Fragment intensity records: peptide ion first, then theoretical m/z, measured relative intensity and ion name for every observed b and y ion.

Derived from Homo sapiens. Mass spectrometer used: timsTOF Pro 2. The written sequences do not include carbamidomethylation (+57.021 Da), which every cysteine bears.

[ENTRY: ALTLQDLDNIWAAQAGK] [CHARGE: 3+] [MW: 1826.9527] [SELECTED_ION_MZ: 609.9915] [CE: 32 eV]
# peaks
Mz:731.383 | height:999 | label:y7
Mz:545.304 | height:689 | label:y6
Mz:474.267 | height:729 | label:y5
Mz:403.230 | height:619 | label:y4

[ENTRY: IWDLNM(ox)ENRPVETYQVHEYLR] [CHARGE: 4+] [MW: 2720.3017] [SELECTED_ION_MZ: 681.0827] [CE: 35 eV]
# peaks
Mz:1337.648 | height:302 | label:y10
Mz:1211.576 | height:610 | label:y19 2+
Mz:1208.606 | height:133 | label:y9
Mz:1154.063 | height:415 | label:y18 2+
Mz:1107.558 | height:184 | label:y8
Mz:1097.521 | height:466 | label:y17 2+
Mz:1040.500 | height:205 | label:y16 2+
Mz:966.982 | height:999 | label:y15 2+
Mz:944.495 | height:184 | label:y7
Mz:918.403 | height:271 | label:b7
Mz:845.439 | height:118 | label:y13 2+
Mz:816.436 | height:425 | label:y6
Mz:807.883 | height:440 | label:b13 2+
Mz:789.360 | height:425 | label:b6
Mz:767.388 | height:420 | label:y12 2+
Mz:757.359 | height:604 | label:b12 2+
Mz:717.368 | height:768 | label:y5
Mz:669.328 | height:374 | label:y10 2+
Mz:643.303 | height:369 | label:b10 2+
Mz:642.325 | height:266 | label:b5
Mz:604.807 | height:384 | label:y9 2+
Mz:580.309 | height:353 | label:y4
Mz:554.283 | height:410 | label:y8 2+
Mz:528.282 | height:318 | label:b4
Mz:472.751 | height:497 | label:y7 2+
Mz:451.266 | height:615 | label:y3
Mz:415.198 | height:323 | label:b3
Mz:408.722 | height:722 | label:y6 2+
Mz:359.188 | height:435 | label:y5 2+
Mz:300.171 | height:405 | label:b2
Mz:288.203 | height:210 | label:y2

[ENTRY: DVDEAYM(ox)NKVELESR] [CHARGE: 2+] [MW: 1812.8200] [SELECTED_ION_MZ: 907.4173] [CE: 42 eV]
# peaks
Mz:1181.514 | height:106 | label:b10
Mz:1121.562 | height:259 | label:y9
Mz:1082.446 | height:317 | label:b9
Mz:974.527 | height:576 | label:y8
Mz:732.389 | height:106 | label:y6
Mz:693.273 | height:482 | label:b6
Mz:633.320 | height:999 | label:y5
Mz:530.209 | height:976 | label:b5

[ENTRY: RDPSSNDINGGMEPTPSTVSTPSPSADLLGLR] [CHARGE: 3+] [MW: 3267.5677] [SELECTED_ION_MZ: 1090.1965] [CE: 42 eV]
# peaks
Mz:1373.575 | height:248 | label:b13
Mz:1313.706 | height:124 | label:y13
Mz:1244.532 | height:299 | label:b12
Mz:1125.626 | height:367 | label:y11
Mz:1113.492 | height:514 | label:b11
Mz:1078.549 | height:502 | label:y21 2+
Mz:1072.482 | height:350 | label:b21 2+
Mz:1021.958 | height:801 | label:b20 2+
Mz:978.442 | height:813 | label:b19 2+
Mz:948.507 | height:502 | label:y19 2+
Mz:941.541 | height:305 | label:y9
Mz:928.908 | height:999 | label:b18 2+
Mz:885.406 | height:440 | label:b8
Mz:878.384 | height:474 | label:b17 2+
Mz:849.457 | height:570 | label:y17 2+
Mz:687.291 | height:559 | label:b13 2+
Mz:613.841 | height:451 | label:y12 2+
Mz:563.317 | height:531 | label:y11 2+
Mz:543.252 | height:474 | label:b5
Mz:471.274 | height:626 | label:y9 2+
Mz:456.220 | height:395 | label:b4
Mz:345.224 | height:570 | label:y3

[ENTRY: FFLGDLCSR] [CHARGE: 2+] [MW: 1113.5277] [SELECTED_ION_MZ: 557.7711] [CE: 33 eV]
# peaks
Mz:967.467 | height:178 | label:y8
Mz:820.398 | height:999 | label:y7
Mz:707.314 | height:727 | label:y6
Mz:650.293 | height:211 | label:y5
Mz:580.277 | height:21 | label:b5
Mz:535.266 | height:39 | label:y4
Mz:465.250 | height:31 | label:b4
Mz:422.182 | height:38 | label:y3
Mz:408.228 | height:46 | label:b3
Mz:295.144 | height:97 | label:b2
Mz:262.151 | height:46 | label:y2

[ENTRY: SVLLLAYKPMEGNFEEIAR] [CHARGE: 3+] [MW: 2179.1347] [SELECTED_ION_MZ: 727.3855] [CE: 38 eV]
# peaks
Mz:1420.689 | height:121 | label:y12
Mz:1416.755 | height:175 | label:b13
Mz:1302.713 | height:152 | label:b12
Mz:1292.594 | height:672 | label:y11
Mz:1195.541 | height:345 | label:y10
Mz:1064.501 | height:892 | label:y9
Mz:1003.519 | height:206 | label:b18 2+
Mz:997.524 | height:900 | label:y17 2+
Mz:940.982 | height:381 | label:y16 2+
Mz:935.458 | height:457 | label:y8
Mz:888.555 | height:269 | label:b8
Mz:884.440 | height:533 | label:y15 2+
Mz:878.437 | height:193 | label:y7
Mz:827.898 | height:609 | label:y14 2+
Mz:792.380 | height:842 | label:y13 2+
Mz:764.394 | height:251 | label:y6
Mz:710.848 | height:542 | label:y12 2+
Mz:646.801 | height:618 | label:y11 2+
Mz:617.325 | height:945 | label:y5
Mz:597.397 | height:251 | label:b6
Mz:526.360 | height:237 | label:b5
Mz:488.283 | height:600 | label:y4
Mz:439.722 | height:421 | label:y7 2+
Mz:413.276 | height:291 | label:b4
Mz:359.240 | height:435 | label:y3
Mz:300.192 | height:999 | label:b3
Mz:246.156 | height:452 | label:y2

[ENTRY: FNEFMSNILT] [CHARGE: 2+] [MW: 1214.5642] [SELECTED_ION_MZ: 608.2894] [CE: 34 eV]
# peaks
Mz:983.429 | height:88 | label:b8
Mz:870.345 | height:631 | label:b7
Mz:756.302 | height:999 | label:b6
Mz:669.270 | height:727 | label:b5
Mz:538.230 | height:767 | label:b4
Mz:391.161 | height:783 | label:b3
Mz:262.119 | height:616 | label:b2
Mz:233.150 | height:599 | label:y2

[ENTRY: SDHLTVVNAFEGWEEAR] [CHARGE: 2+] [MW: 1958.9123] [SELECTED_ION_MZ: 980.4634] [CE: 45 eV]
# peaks
Mz:1094.490 | height:692 | label:y9
Mz:752.394 | height:594 | label:b7
Mz:747.342 | height:999 | label:y6
Mz:653.325 | height:841 | label:b6
Mz:554.257 | height:761 | label:b5
Mz:453.209 | height:890 | label:b4